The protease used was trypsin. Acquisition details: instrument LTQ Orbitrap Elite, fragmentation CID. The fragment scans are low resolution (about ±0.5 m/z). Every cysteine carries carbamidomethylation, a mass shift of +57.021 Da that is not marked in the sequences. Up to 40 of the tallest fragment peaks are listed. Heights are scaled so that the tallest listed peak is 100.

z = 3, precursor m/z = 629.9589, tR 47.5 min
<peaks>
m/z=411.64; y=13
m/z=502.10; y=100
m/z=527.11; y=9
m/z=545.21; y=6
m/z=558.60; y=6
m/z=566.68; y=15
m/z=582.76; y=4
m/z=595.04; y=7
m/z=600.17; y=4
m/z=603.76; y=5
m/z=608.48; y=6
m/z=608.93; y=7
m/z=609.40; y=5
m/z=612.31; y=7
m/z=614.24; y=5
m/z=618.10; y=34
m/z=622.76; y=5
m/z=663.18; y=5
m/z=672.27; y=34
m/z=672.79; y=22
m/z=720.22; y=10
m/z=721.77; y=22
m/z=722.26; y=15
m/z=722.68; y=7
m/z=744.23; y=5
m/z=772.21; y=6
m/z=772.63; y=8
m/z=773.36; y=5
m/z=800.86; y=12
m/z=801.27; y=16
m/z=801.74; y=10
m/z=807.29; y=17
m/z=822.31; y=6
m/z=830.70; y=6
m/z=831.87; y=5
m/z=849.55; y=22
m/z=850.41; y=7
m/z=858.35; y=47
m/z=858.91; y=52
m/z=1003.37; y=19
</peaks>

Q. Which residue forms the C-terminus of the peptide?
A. Arginine, i.e. R.

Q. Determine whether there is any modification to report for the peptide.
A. The answer is no.

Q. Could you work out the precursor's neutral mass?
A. The value is 1886.855 Da, the product of (m/z − 1.00728) and 3.

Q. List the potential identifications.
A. ATDGTVVCFDPAENVHR [firm]

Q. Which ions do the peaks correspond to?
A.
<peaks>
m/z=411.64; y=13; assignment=?
m/z=502.10; y=100; assignment=?
m/z=527.11; y=9; assignment=b6-H2O
m/z=545.21; y=6; assignment=b6
m/z=558.60; y=6; assignment=?
m/z=566.68; y=15; assignment=?
m/z=582.76; y=4; assignment=?
m/z=595.04; y=7; assignment=?
m/z=600.17; y=4; assignment=?
m/z=603.76; y=5; assignment=?
m/z=608.48; y=6; assignment=?
m/z=608.93; y=7; assignment=?
m/z=609.40; y=5; assignment=?
m/z=612.31; y=7; assignment=?
m/z=614.24; y=5; assignment=?
m/z=618.10; y=34; assignment=b12^2+
m/z=622.76; y=5; assignment=y10^2+
m/z=663.18; y=5; assignment=?
m/z=672.27; y=34; assignment=y11^2+
m/z=672.79; y=22; assignment=?
m/z=720.22; y=10; assignment=?
m/z=721.77; y=22; assignment=y12^2+
m/z=722.26; y=15; assignment=?
m/z=722.68; y=7; assignment=?
m/z=744.23; y=5; assignment=?
m/z=772.21; y=6; assignment=?
m/z=772.63; y=8; assignment=y13^2+
m/z=773.36; y=5; assignment=?
m/z=800.86; y=12; assignment=?
m/z=801.27; y=16; assignment=y14^2+
m/z=801.74; y=10; assignment=?
m/z=807.29; y=17; assignment=?
m/z=822.31; y=6; assignment=y7
m/z=830.70; y=6; assignment=?
m/z=831.87; y=5; assignment=?
m/z=849.55; y=22; assignment=y15-H2O^2+
m/z=850.41; y=7; assignment=?
m/z=858.35; y=47; assignment=y15^2+
m/z=858.91; y=52; assignment=?
m/z=1003.37; y=19; assignment=?
</peaks>

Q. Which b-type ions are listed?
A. b6 and b12.